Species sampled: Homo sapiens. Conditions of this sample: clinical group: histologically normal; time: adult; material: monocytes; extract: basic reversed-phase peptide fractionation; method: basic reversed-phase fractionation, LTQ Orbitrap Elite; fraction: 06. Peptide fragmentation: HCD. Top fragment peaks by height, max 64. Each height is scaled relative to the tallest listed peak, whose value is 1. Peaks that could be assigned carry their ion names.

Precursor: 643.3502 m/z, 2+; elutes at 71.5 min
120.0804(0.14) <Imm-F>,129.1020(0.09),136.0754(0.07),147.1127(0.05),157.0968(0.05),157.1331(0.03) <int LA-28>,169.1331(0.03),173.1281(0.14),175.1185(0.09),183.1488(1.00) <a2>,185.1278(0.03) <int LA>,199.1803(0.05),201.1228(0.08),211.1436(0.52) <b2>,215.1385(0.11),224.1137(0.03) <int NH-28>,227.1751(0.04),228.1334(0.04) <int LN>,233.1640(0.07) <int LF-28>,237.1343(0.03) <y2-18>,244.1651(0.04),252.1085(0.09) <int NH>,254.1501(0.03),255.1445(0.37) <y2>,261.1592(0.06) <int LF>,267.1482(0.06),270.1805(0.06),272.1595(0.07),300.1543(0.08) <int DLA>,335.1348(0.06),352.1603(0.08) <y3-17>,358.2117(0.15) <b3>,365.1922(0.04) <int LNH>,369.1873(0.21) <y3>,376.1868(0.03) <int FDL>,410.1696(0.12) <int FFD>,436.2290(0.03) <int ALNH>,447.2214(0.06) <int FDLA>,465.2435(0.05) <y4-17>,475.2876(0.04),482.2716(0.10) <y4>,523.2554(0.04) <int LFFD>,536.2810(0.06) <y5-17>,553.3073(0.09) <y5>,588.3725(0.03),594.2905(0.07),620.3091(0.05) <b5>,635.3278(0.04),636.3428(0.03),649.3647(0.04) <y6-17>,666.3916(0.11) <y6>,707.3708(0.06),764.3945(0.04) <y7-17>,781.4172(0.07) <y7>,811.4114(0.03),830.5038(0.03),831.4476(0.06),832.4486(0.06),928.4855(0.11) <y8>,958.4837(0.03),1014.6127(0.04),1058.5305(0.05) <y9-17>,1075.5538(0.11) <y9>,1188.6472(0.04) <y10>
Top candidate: PLFFDLALNHV, confident
Mods: none
Error: -0.6 ppm
Explained intensity: 72%
Backbone bonds with an ion: 9 of 10
Source protein: Signal recognition particle subunit SRP68 (SRP68, Q9UHB9)
Neutral mass: 1284.686 Da
Order not fixed by the main ion series: H10-V11